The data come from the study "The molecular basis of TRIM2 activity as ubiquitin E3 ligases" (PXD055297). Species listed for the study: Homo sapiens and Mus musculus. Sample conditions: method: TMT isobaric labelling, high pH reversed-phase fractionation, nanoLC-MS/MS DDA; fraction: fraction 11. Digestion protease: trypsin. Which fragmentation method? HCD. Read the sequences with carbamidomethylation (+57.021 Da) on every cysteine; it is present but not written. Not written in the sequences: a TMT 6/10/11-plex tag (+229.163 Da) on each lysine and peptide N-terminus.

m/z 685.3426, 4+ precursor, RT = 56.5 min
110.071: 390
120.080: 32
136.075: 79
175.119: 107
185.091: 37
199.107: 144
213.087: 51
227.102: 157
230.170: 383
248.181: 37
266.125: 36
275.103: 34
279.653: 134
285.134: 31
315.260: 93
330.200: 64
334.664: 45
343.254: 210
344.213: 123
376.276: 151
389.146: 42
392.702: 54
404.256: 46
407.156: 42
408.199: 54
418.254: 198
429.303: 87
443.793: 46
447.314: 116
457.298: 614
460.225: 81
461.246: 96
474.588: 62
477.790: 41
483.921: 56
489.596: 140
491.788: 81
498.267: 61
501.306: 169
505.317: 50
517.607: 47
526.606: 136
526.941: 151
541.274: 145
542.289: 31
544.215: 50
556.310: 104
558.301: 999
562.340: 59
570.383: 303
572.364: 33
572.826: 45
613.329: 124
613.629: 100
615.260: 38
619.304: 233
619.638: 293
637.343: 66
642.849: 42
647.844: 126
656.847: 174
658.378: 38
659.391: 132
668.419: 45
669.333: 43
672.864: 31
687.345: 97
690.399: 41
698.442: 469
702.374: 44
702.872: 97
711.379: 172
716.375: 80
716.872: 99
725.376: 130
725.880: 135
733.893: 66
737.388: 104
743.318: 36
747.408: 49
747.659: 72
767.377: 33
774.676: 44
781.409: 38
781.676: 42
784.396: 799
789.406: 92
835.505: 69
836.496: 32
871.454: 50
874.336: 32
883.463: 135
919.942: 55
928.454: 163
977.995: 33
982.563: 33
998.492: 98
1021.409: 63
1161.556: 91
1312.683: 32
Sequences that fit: {"NIIQHFENSHQYDVPEPGTQR": 0.99}
Chemical formula: C117[13C]4H181N34[15N]O38; Calculated mass: 2737.3411 Da; Error: +0.1 ppm; Species: Mus musculus
Fragment assignments: 175.119 (y1), 461.246 (y4), 558.301 (y5), 279.653 (y5++), 687.345 (y6), 784.396 (y7), 392.702 (y7++), 883.463 (y8), 998.492 (y9), 1161.556 (y10), 344.213 (b1), 457.298 (b2), 570.383 (b3), 698.442 (b4), 835.505 (b5), 418.254 (b5++), 982.563 (b6), 491.788 (b6++), 556.310 (b7++), 613.329 (b8++), 1312.683 (b9), 656.847 (b9++), 725.376 (b10++), 483.921 (b10+++), 789.406 (b11++), 526.606 (b11+++), 928.454 (b13++), 619.304 (b13+++), 977.995 (b14++), 541.274 (y5-NH3), 669.333 (y6-H2O), 647.844 (b9-H2O++), 716.375 (b10-H2O++), 919.942 (b13-NH3++), 429.303 (a2), 199.107 (int. PE-CO), 227.102 (int. PE), 266.125 (int. QH), 285.134 (int. HF), 407.156 (int. QYD), 544.215 (int. HQYD), 110.071 (immonium H), 120.080 (immonium F), 136.075 (immonium Y), 230.170 (whole tag), 526.941 (b11+++ M+1), 619.638 (b13+++ M+1), 716.872 (b10-H2O++ M+1), 725.880 (b10++ M+1)